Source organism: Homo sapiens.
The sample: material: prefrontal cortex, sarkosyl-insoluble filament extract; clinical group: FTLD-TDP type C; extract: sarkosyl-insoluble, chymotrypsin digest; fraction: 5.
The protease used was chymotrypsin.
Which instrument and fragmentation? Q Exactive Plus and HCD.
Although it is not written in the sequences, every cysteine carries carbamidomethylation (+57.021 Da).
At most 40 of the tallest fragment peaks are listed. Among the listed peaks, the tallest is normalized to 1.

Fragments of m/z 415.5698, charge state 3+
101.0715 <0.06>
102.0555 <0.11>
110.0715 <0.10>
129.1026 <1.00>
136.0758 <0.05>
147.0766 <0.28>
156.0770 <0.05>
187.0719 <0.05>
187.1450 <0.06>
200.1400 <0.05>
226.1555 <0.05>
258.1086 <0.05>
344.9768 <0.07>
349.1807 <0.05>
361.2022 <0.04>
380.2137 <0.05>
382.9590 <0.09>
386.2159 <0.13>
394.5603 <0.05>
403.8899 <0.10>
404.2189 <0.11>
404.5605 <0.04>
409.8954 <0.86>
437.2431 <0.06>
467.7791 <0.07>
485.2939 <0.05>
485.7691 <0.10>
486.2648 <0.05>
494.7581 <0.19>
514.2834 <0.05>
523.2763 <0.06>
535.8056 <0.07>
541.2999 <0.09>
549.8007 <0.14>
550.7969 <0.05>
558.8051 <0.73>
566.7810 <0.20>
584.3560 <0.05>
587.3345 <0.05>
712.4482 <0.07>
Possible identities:
#1 KKDRIAKEEGA: near certain
PTMs: none | Mass error: -0.7 ppm | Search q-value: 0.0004
Marked peaks:
102.0555: immonium E
129.1026: b2^2+
147.0766: y2
187.0719: int EG
200.1400: int AK
258.1086: y3-H2O
409.8954: prec-NH3^3+
437.2431: y8^2+
485.2939: b8^2+
494.7581: y9^2+
541.2999: b9-NH3^2+
549.8007: y10-H2O^2+
558.8051: y10^2+
712.4482: b6